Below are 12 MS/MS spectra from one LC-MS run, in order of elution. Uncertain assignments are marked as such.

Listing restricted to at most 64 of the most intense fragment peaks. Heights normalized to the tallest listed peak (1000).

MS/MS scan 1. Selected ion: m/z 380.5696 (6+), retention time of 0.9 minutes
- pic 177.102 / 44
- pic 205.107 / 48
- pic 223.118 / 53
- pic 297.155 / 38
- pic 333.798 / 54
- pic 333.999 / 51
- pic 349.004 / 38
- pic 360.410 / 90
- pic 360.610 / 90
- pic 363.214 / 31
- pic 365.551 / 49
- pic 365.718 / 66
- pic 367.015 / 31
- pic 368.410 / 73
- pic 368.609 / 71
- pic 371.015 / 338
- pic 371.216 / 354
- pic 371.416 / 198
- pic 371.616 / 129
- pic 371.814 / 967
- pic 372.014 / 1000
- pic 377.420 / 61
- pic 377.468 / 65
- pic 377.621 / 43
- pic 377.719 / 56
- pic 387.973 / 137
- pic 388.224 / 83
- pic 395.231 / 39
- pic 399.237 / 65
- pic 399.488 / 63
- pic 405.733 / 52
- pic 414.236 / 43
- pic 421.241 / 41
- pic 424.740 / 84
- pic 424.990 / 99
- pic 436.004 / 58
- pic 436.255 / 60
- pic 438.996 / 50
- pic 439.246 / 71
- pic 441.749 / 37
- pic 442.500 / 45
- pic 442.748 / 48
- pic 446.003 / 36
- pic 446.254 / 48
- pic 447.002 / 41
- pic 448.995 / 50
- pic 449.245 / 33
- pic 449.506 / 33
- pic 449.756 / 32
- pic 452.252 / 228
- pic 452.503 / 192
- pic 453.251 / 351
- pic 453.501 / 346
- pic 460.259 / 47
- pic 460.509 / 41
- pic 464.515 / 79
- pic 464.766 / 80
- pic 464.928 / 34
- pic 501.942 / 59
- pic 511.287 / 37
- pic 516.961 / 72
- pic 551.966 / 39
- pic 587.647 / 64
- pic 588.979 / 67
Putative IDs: none found

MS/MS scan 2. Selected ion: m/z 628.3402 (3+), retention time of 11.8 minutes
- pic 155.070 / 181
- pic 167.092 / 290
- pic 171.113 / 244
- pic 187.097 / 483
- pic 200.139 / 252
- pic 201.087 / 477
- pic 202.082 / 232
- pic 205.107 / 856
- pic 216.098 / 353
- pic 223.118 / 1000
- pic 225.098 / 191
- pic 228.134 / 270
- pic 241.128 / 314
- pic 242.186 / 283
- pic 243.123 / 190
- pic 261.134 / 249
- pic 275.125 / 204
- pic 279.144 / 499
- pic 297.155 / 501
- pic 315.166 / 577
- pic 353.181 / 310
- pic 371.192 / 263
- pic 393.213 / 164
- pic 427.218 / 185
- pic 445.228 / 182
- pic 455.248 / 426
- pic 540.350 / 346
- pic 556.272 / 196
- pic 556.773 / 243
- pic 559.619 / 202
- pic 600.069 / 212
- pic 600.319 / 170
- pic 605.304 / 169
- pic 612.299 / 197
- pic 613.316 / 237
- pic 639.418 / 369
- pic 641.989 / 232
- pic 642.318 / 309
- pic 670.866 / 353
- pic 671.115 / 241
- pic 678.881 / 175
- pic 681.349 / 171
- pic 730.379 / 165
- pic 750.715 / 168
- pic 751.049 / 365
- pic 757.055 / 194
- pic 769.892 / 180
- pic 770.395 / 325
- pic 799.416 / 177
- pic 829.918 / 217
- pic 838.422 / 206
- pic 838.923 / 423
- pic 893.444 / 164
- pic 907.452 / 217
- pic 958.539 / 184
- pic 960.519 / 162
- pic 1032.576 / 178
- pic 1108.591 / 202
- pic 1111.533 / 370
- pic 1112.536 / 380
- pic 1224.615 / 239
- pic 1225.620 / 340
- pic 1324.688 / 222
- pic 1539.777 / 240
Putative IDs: unidentified

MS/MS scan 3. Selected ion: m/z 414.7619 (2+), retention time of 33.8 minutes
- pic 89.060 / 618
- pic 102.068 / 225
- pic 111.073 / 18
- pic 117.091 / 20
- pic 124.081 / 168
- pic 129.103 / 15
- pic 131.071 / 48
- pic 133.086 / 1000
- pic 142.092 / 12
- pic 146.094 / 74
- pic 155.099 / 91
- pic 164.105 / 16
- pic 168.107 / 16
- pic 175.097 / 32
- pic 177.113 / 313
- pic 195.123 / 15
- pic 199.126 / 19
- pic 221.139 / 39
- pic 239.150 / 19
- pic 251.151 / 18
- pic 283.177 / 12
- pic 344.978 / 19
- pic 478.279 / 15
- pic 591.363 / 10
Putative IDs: none found

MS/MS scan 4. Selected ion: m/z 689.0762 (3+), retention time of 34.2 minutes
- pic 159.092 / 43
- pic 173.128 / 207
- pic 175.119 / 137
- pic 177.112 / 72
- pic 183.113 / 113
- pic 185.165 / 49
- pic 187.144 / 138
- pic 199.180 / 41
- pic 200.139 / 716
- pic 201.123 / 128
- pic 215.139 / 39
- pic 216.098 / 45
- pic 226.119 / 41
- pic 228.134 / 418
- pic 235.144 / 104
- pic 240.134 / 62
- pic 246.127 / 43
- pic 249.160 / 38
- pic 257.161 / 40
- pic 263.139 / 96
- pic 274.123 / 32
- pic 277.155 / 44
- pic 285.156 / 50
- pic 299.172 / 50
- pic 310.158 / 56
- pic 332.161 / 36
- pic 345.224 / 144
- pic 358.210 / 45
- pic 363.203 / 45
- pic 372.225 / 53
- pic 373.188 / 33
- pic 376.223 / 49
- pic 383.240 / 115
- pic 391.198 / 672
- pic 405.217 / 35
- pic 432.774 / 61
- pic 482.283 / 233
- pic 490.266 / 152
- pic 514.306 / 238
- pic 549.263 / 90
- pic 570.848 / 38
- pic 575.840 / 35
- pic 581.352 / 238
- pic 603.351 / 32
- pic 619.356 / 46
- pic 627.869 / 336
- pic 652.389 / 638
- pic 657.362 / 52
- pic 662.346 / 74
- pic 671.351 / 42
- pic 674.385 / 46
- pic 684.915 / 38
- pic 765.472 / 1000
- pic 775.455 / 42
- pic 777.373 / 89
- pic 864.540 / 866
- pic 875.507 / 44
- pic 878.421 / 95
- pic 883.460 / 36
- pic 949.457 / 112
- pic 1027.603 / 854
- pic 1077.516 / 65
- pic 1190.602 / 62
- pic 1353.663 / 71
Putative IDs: no confident match

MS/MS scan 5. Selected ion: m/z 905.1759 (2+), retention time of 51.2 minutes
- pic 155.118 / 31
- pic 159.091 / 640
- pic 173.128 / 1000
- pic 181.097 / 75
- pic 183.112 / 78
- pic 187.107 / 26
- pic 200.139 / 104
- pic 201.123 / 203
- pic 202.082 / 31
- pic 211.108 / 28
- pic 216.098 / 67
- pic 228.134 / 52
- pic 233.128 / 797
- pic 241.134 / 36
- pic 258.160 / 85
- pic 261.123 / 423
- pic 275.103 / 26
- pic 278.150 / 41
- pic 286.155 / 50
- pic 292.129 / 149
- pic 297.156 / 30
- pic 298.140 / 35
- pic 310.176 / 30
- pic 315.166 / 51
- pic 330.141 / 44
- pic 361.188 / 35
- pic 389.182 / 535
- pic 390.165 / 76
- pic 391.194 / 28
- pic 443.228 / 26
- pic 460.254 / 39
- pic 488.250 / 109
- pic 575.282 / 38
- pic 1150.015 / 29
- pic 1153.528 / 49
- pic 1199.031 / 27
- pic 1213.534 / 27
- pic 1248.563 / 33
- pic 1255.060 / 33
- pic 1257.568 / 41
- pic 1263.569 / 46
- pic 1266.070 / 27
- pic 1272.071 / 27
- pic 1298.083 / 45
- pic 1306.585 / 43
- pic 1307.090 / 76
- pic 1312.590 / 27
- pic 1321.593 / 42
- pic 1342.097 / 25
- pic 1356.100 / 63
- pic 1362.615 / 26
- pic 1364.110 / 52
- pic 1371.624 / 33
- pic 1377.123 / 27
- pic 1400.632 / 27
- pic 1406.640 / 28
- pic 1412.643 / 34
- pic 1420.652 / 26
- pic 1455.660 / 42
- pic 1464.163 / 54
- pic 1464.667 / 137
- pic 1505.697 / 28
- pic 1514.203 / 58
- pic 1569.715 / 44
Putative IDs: no confident match

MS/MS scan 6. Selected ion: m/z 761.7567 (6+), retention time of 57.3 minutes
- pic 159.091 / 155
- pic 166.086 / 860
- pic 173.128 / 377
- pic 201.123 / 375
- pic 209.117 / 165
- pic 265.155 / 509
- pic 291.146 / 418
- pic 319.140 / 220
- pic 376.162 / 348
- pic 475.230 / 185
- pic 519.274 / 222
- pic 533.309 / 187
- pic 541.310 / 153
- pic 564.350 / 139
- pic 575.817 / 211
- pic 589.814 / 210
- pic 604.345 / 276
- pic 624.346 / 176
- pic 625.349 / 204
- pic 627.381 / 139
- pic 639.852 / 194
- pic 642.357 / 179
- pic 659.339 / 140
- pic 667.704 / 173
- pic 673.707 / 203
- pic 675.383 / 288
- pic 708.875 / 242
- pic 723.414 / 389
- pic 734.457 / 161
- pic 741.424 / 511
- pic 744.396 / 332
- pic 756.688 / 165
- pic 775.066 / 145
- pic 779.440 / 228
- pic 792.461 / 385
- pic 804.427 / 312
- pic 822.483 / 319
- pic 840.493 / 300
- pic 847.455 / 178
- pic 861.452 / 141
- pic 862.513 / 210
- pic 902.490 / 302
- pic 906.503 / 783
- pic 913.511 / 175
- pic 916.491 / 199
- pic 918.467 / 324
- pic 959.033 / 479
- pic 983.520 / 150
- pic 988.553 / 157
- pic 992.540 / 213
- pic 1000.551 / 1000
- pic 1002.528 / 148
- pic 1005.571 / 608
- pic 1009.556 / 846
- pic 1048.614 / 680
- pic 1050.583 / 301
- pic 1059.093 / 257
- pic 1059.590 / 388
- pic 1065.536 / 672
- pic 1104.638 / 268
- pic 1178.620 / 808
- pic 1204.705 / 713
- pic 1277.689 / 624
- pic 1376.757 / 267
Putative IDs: unknown

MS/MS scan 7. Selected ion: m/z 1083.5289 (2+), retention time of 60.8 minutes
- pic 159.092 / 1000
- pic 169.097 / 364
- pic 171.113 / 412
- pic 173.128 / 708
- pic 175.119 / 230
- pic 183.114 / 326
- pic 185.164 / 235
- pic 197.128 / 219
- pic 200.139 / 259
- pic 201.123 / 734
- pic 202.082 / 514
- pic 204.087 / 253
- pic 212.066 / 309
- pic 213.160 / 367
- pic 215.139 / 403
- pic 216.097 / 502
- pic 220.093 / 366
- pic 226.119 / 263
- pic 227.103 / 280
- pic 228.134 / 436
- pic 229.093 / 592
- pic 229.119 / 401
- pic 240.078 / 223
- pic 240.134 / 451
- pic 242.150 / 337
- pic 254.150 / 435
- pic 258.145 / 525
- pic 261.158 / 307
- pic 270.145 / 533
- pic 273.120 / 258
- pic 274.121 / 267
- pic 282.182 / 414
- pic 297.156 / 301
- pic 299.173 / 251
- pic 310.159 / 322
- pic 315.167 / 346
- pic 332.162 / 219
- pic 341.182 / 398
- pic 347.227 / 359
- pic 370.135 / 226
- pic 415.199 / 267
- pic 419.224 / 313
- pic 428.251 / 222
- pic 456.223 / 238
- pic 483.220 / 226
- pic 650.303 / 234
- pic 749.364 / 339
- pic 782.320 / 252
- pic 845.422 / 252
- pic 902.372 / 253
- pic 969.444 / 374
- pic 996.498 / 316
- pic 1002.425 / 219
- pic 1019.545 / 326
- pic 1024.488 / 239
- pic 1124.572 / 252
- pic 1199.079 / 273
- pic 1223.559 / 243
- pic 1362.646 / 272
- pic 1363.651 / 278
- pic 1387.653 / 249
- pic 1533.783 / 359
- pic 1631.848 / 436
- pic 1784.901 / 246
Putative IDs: no confident match

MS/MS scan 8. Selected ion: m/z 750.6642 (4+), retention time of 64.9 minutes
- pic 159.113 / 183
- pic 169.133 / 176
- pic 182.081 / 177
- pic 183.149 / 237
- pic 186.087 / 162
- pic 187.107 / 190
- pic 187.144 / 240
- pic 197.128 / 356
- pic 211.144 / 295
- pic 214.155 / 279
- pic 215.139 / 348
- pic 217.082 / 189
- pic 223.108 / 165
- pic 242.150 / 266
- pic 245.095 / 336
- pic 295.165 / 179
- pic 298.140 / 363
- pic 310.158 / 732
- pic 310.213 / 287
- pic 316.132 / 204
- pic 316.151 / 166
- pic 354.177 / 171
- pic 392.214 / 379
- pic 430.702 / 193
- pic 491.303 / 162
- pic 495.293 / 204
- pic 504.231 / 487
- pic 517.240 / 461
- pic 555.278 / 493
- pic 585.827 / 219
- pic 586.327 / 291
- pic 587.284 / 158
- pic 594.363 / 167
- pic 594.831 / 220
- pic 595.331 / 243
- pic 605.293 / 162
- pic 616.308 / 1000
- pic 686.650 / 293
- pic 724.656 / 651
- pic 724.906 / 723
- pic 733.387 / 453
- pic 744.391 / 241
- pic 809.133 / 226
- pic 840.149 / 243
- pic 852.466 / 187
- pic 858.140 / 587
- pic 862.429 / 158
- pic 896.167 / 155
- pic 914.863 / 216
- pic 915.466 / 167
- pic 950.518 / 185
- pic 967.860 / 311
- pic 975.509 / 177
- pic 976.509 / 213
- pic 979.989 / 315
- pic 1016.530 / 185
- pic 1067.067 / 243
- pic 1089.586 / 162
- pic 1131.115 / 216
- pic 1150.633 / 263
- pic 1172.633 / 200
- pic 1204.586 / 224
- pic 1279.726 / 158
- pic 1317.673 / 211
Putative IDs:
#1 VSELPTLKTYANYQIKTVEEVGYLLK - 0.45
Annotated peaks:
  298.14 b(3)-H2O
  1150.63 y(10)
  187.14 y(3)++
  187.11 b(2)
  950.52 y(8)
  159.11 a(2)
  316.15 b(3)

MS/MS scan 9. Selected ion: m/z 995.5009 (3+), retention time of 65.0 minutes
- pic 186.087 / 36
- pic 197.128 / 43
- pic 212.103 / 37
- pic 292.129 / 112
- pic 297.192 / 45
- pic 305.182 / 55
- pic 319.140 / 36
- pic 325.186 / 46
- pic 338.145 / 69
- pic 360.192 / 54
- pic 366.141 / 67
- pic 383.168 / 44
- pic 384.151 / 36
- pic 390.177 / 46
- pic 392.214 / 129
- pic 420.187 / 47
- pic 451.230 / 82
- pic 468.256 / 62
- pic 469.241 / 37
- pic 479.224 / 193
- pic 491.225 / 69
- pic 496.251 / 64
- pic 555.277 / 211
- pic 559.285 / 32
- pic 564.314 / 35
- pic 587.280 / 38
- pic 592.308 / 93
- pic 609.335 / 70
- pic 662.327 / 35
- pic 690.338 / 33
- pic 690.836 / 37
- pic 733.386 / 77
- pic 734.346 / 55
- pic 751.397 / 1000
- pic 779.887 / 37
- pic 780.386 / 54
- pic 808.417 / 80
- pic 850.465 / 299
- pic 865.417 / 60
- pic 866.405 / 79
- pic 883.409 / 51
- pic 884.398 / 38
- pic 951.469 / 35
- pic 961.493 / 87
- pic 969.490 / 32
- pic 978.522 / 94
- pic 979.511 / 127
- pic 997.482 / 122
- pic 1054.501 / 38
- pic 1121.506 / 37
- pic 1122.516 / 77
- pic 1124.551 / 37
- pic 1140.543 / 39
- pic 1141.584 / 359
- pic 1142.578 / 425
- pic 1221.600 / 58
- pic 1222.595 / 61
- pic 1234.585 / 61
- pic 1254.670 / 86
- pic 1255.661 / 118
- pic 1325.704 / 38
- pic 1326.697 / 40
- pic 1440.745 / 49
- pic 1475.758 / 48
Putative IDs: no reliable match

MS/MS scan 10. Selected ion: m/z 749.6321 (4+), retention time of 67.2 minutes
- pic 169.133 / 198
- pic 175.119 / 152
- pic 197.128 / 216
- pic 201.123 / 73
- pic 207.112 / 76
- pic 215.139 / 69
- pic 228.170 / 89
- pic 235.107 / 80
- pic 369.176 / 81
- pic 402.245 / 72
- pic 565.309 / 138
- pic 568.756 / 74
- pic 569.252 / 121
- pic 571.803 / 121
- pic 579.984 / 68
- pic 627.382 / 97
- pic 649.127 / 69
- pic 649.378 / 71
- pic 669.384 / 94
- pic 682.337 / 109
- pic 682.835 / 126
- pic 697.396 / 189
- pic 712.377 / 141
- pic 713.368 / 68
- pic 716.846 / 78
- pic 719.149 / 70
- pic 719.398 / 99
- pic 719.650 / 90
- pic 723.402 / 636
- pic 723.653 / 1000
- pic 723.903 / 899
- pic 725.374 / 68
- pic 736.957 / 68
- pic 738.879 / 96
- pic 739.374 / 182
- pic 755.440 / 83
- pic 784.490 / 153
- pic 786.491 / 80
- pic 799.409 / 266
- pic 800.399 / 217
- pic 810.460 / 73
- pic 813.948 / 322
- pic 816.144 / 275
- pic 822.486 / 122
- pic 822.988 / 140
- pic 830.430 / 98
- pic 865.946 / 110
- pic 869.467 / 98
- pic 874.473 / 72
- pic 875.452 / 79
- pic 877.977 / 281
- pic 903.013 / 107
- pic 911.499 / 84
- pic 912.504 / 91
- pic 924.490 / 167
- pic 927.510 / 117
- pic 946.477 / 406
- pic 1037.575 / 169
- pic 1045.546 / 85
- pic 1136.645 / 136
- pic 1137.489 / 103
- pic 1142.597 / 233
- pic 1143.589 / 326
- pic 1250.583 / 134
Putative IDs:
#1 (ac)-VKPPFYAM(ox)YEQGLISAPVFSFYLNR - 0.45
#2 VK(ac)PPFYAM(ox)YEQGLISAPVFSFYLNR - 0.45
The fragments leave the site open.
Annotated peaks for the first candidate:
  946.48 y(7)
  799.41 y(6)
  1142.60 y(9)
  175.12 y(1)
  712.38 y(5)
  565.31 y(4)
  571.80 y(9)++
  682.34 y(23)++++
  1045.55 y(8)
  402.25 y(3)

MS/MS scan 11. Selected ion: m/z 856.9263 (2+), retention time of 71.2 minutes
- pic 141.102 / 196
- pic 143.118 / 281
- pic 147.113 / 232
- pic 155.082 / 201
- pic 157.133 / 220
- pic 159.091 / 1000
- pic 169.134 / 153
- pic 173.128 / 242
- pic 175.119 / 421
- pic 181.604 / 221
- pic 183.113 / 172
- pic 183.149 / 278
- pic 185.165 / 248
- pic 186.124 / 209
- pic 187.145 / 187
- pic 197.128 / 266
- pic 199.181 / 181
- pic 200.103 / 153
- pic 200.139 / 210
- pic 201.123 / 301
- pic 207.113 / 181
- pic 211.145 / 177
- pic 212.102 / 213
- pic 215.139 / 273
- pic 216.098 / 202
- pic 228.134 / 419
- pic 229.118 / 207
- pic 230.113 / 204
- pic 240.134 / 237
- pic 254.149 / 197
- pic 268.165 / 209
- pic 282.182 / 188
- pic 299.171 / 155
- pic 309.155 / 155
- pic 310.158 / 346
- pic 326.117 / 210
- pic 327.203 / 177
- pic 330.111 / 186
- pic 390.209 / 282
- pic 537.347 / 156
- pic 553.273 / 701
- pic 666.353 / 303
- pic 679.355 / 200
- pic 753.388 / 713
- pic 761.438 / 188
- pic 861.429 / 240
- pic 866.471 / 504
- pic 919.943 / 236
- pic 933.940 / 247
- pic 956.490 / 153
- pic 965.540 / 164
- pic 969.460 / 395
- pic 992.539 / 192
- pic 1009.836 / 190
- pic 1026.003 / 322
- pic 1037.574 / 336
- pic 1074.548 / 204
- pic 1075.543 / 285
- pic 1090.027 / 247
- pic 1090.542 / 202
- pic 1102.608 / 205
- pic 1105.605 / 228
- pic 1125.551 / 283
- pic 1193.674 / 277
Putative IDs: none found

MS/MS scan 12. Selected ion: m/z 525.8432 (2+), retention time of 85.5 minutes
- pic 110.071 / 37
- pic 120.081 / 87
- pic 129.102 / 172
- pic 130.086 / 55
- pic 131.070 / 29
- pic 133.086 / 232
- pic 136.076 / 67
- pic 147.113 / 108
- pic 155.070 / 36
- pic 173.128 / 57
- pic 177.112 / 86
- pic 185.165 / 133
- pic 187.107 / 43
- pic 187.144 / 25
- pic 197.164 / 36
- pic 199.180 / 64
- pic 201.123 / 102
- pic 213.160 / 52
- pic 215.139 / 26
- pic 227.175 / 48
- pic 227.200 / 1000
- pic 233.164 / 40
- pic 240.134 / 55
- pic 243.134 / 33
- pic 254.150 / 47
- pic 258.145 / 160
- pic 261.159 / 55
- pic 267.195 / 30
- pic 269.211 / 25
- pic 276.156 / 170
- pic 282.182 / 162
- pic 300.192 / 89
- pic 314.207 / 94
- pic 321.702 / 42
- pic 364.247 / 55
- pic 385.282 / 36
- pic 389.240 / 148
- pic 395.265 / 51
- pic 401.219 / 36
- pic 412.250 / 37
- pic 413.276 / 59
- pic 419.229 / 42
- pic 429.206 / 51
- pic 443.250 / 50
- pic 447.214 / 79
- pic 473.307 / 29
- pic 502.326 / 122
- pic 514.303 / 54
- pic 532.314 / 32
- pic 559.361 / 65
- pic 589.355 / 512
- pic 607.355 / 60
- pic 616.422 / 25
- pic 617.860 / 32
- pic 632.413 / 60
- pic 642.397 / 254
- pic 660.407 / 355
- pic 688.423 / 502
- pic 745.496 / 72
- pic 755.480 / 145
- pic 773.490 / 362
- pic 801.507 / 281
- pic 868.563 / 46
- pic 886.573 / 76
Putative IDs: unknown

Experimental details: The sample analysed here came from Drosophila melanogaster. Sample conditions: material: ovary; genotype: transgenic Zucchini-TurboID; treatment: bait: Zucchini-TurboID; extract: streptavidin-enriched biotinylated peptides. Protein digestion was performed with trypsin. Instrument: Orbitrap Eclipse, HCD.